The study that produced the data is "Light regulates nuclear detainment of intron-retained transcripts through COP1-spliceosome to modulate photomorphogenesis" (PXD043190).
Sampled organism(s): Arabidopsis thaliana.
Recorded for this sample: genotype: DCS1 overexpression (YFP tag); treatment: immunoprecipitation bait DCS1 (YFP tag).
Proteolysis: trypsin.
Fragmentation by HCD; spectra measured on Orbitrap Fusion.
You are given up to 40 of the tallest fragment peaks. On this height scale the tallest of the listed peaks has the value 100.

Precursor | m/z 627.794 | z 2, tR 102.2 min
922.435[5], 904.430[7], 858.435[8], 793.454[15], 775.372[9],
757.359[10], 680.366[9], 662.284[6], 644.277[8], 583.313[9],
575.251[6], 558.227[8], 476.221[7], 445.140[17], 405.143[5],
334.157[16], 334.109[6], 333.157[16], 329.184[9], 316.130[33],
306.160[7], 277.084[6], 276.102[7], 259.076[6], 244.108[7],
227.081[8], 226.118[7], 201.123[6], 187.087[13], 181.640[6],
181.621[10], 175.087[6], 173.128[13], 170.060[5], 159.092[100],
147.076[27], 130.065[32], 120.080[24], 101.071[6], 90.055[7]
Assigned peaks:
  90.055 y1
  101.071 imm(Q)
  120.080 imm(F)
  147.076 y2
  159.092 imm(W)
  173.128 a2
  201.123 b2
  244.108 internal-WG
  259.076 internal-M(ox)E-H2O
  276.102 internal-QM(ox)
  277.084 internal-M(ox)E
  306.160 internal-FW-CO
  329.184 b3
  333.157 y3
  334.109 internal-M(ox)EG
  334.157 internal-FW
  405.143 internal-QM(ox)E
  476.221 b4
  644.277 b6-H2O
  662.284 b6
  757.359 b7-H2O
  775.372 b7
  858.435 b8-CH4SO
  904.430 b8-H2O
  922.435 b8
Putative IDs:
#1 SIQM(ox)EGLFWGA 99%
Formula: C57H83N13O17S | Calculated mass: 1253.5751 Da | Explained intensity: 64% | Bonds covered: 8 of 10 | Observed mass: 1253.573 Da